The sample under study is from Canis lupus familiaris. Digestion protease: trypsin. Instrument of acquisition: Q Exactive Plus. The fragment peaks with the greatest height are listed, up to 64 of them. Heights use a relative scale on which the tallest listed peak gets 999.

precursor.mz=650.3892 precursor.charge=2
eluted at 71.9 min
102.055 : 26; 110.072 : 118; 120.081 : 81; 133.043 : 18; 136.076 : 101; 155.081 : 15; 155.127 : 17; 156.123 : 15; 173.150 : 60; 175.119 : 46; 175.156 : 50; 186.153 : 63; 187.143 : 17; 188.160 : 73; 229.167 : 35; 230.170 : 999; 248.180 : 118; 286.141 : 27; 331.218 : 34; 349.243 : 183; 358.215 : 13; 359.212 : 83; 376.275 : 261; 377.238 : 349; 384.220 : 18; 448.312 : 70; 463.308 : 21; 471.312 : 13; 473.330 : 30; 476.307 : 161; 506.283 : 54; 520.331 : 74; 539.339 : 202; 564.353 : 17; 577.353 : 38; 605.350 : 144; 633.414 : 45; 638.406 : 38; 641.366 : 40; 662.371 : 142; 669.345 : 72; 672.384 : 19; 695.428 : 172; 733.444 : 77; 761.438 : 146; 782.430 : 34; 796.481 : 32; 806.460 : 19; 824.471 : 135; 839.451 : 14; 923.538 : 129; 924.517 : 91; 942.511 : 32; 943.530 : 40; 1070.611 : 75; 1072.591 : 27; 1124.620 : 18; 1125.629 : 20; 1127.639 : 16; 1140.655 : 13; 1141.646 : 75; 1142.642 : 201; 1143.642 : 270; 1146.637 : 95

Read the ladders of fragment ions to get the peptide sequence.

With m/z 650.3892 and charge 2+, the precursor has a neutral mass of 1298.764 Da.

y series, C-terminal end first, starting from the mass of water plus a proton (19.018):
y1 376.275: +357.257 = K(+229.16)
y2 539.339: +163.064 = Y
y3 638.406: +99.067 = V
y4 695.428: +57.022 = G
y5 824.471: +129.043 = E
y6 923.538: +99.067 = V
From the last y ion to the intact peptide (MH+): 376.23 = F with the terminal +229.16

b ladder from the N-terminus, baseline proton = 1.007:
b1 377.238: +376.231 = F with the terminal +229.16
b2 476.307: +99.069 = V
b3 605.350: +129.043 = E
b4 662.371: +57.021 = G
b5 761.438: +99.067 = V
MH+ - H2O - last b ion: 520.32 = tentatively K(+229.16) + Y, order unknown

The peptide in the match is (tmt)-FVEGVYK(tmt), at 1298.764 Da by calculation.

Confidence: 99%
Identified fragments: {"intact tag": 230.17, "b1": 377.24, "y1": 376.28, "y2": 539.34, "a1": 349.24, "y4": 695.43, "b2": 476.31, "b5": 761.44, "b3": 605.35, "b4": 662.37, "y5": 824.47, "y6": 923.54, "imm. Y": 136.08, "imm. F": 120.08, "a5": 733.44, "a2": 448.31, "a3": 577.35, "y3": 638.41, "int. VEG": 286.14, "imm. E": 102.06, "y5-18": 806.46}